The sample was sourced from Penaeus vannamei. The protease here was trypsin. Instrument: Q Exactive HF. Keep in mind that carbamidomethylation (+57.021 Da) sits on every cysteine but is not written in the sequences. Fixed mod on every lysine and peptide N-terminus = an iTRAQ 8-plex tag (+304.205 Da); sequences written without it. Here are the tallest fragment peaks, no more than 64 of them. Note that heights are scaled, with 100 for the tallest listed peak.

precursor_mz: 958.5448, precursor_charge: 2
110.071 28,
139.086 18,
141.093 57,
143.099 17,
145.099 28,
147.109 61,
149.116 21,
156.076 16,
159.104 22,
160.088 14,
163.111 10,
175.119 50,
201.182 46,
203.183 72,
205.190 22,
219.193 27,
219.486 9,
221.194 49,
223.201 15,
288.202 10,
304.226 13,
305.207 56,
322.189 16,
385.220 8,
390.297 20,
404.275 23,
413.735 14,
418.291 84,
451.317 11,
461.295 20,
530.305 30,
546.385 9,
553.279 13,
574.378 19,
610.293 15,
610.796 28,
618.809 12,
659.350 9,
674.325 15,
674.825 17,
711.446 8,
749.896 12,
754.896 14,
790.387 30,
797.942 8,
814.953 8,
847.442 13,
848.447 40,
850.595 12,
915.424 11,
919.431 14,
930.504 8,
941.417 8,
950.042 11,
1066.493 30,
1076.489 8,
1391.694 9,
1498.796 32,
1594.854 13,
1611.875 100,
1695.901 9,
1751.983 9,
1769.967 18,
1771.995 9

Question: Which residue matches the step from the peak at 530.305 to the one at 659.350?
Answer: It works out to 129.045, which fits glutamate (E) (residue mass 129.043).

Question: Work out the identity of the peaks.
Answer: {"175.12": "y1", "288.20": "y2", "385.22": "y3-NH3", "390.30": "a1", "418.29": "b1", "530.31": "y4", "659.35": "y5", "749.90": "y9²⁺", "790.39": "y6", "814.95": "b8²⁺", "850.60": "b2", "919.43": "y7", "950.04": "parent-NH3²⁺", "1066.49": "y8", "1498.80": "y9", "1611.88": "b8-NH3"}

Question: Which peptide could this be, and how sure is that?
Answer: IKFEMEQNLR 99%

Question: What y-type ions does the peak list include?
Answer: y1, y2, y4, y5, y6, y7, y8 and y9.

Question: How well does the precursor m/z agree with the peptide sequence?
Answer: The m/z should be 958.5478 in theory, so the error is -3.1 ppm.